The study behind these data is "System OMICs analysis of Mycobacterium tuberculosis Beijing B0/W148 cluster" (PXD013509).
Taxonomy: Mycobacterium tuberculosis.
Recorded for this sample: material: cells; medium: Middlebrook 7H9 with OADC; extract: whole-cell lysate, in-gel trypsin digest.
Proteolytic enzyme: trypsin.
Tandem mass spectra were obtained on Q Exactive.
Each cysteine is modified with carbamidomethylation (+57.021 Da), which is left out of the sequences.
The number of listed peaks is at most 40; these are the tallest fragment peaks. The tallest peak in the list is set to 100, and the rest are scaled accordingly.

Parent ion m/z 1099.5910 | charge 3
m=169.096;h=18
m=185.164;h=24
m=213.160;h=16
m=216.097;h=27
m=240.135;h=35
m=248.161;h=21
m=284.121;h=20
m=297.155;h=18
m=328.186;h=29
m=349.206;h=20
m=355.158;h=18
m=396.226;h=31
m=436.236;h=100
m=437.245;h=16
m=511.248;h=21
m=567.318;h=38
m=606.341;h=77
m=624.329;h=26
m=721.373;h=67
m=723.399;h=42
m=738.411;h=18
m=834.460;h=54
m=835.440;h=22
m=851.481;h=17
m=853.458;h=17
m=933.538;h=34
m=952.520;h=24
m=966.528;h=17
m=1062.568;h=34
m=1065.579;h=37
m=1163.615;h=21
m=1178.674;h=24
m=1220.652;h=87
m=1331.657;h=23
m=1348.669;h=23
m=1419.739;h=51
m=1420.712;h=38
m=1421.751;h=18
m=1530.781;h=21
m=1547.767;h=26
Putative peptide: VLDPAAGVTQLLSGVTNLQAQGTEVIDGISTTK (99%)
Mods: none; Calculated monoisotopic mass: 3295.7511 Da; Explained intensity: 86%; Backbone bonds with an ion: 21 of 32; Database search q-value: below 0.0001; Protein match: Putative phthiocerol dimycocerosate transporter LppX (lppX, P9WK65); Protein positions: 140-172; Precursor neutral mass: 3295.751 Da
Assignments: 248.16 [y2+], 349.21 [y3+], 436.24 [y4+], 606.34 [y6+], 721.37 [y7+], 834.46 [y8+], 933.54 [y9+], 1062.57 [y10+], 1163.62 [y11+], 1220.65 [y12+], 1348.67 [y13+], 1419.74 [y14+], 1547.77 [y15+], 213.16 [b2+], 328.19 [b3+], 567.32 [b6+], 624.33 [b7+], 723.40 [b8+], 952.52 [b10+], 1065.58 [b11+], 1178.67 [b12+], 1331.66 [y13-NH3+], 1530.78 [y15-NH3+], 185.16 [a2+], 169.10 [internal-PA], 216.10 [internal-TN], 240.14 [internal-PAA], 284.12 [internal-DPA], 297.16 [internal-PAAG], 355.16 [internal-DPAA], 396.23 [internal-PAAGV]